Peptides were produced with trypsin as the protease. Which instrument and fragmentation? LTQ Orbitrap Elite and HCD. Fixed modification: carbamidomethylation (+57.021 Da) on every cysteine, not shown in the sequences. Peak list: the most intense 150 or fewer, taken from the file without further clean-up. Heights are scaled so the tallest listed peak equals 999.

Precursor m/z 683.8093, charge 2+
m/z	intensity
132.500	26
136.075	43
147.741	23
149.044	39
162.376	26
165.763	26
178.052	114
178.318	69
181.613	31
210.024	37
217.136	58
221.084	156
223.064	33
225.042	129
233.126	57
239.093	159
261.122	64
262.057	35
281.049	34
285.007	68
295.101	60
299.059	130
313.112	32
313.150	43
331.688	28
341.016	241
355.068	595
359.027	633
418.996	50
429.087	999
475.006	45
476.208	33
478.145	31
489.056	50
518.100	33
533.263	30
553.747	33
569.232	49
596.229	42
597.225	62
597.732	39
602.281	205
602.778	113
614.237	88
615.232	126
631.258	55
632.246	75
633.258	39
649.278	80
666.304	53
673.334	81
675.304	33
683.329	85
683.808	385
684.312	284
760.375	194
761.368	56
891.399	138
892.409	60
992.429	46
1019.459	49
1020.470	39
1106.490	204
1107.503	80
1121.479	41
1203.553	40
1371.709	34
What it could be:
- YPSQMSGGQQQR [99%]
PTMs: none
Calculated mass: 1365.6095 Da
Precursor mass error: -4.0 ppm
Share of listed intensity explained: 29%
Bond coverage: 6 of 11
Observed mass: 1365.604 Da
Labelled peaks: 673.334 is y6; 760.375 is y7; 891.399 is y8; 1019.459 is y9; 1106.490 is y10; 553.747 is y10^2; 1203.553 is y11; 602.281 is y11^2; 261.122 is b2; 476.208 is b4; 233.126 is a2; 675.304 is precursor-NH3^2; 683.808 is precursor^2; 136.075 is immonium Y; 602.778 is y11^2 M+1; 684.312 is precursor^2 M+1; 892.409 is y8 M+1; 1020.470 is y9 M+1